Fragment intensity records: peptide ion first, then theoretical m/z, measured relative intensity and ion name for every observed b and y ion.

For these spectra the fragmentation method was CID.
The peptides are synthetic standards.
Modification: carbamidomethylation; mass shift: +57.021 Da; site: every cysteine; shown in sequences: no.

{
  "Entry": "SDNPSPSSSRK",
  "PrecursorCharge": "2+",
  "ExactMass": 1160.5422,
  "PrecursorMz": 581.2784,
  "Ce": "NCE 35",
  "m_z": [203.066, 282.659, 303.214, 317.109, 331.185, 374.701, 390.246, 414.162, 423.227, 477.278, 480.249, 501.194, 508.226, 537.762, 564.310, 598.247, 661.363, 748.395, 772.311, 845.448, 859.343, 959.490, 1015.444, 1074.517],
  "rel": [1, 2, 1, 3, 2, 9, 2, 4, 22, 2, 100, 4, 3, 6, 9, 1, 38, 9, 1, 32, 1, 1, 4, 1],
  "label": ["b2", "y5(2+)", "y2", "b3", "y6(2+)", "y7(2+)", "y3", "b4", "y8(2+)", "y4", "y9(2+)", "b5", "b10(2+)", "y10(2+)", "y5", "b6", "y6", "y7", "b8", "y8", "b9", "y9", "b10", "y10"]
}

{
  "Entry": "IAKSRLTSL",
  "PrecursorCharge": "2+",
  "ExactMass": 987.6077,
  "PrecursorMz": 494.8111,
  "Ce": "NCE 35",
  "m_z": [185.128, 219.134, 295.187, 313.223, 320.182, 335.224, 338.703, 385.748, 400.255, 402.751, 429.264, 433.266, 438.269, 556.357, 589.367, 669.441, 676.399, 770.488, 804.494, 857.520, 875.531],
  "rel": [7, 7, 1, 2, 2, 1, 1, 9, 3, 100, 19, 1, 79, 3, 7, 5, 46, 6, 30, 2, 9],
  "label": ["b2", "y2", "y5(2+)", "b3", "y3", "b6(2+)", "y6(2+)", "b7(2+)", "b4", "y7(2+)", "b8(2+)", "y4", "y8(2+)", "b5", "y5", "b6", "y6", "b7", "y7", "b8", "y8"]
}

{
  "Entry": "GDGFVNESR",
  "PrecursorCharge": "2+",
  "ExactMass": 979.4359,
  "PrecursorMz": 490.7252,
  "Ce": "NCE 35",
  "m_z": [173.056, 175.119, 230.077, 262.151, 302.656, 376.190, 377.146, 391.194, 404.701, 462.215, 476.214, 505.237, 590.257, 604.305, 719.299, 751.373, 806.332, 808.395],
  "rel": [2, 2, 3, 19, 1, 3, 21, 12, 19, 8, 25, 70, 3, 100, 6, 6, 1, 11],
  "label": ["b2", "y1", "b3", "y2", "y5(2+)", "y6(2+)", "b4", "y3", "y7(2+)", "y8(2+)", "b5", "y4", "b6", "y5", "b7", "y6", "b8", "y7"]
}